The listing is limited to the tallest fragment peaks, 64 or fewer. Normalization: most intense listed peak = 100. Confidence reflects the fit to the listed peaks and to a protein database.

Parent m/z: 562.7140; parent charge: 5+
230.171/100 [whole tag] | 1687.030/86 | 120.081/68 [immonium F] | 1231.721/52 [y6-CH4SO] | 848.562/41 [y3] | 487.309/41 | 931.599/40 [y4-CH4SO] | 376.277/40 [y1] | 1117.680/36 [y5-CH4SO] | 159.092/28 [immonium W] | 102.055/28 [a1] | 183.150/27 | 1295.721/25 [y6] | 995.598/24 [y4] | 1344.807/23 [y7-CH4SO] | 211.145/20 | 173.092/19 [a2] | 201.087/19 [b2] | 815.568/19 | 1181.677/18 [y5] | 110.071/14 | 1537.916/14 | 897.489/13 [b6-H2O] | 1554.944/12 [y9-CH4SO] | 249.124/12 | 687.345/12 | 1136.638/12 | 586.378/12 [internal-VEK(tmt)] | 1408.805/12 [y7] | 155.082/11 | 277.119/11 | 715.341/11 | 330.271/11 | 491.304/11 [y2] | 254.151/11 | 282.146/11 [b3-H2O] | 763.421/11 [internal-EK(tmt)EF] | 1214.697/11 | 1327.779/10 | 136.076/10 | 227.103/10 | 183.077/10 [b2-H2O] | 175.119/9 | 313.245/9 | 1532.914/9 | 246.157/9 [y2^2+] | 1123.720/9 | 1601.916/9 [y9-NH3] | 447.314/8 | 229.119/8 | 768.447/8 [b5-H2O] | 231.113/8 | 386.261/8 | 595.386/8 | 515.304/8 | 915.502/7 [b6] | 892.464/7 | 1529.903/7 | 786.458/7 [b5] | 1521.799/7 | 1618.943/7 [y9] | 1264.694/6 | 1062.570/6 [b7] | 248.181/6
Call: EAVEK(tmt)EFEPLLNWM(ox)K(tmt)DK(tmt)
Certainty: 95%
Other contenders: n/a
Mods: a TMT 6/10/11-plex tag on K5, oxidation on M14, a TMT 6/10/11-plex tag on K15 and a TMT 6/10/11-plex tag on K17
Monoisotopic mass: 2808.5340 Da
Error: -0.1 ppm
Share of listed intensity explained: 60%
Backbone bonds with an ion: 12 of 16
Protein match: Endoplasmin (HSP90B1, P14625)
Position in protein: 609-625
Taxon: Homo sapiens

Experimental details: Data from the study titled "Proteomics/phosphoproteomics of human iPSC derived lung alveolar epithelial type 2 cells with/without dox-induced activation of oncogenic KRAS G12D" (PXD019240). Sampled organism(s): Homo sapiens. The sample: strain: iPSC line with NKX2-1 GFP and SFTPC tdTomato reporters; material: iPSC-derived alveolar epithelial type 2 cells; genotype: doxycycline-inducible KRAS G12D in AAVS1; extract: whole proteome; tmt mix: doxycycline vs vehicle. Digestion of the proteins employed trypsin. Measured on Q Exactive HF-X. The software merged each recognised isotope cluster into one peak at charge 1.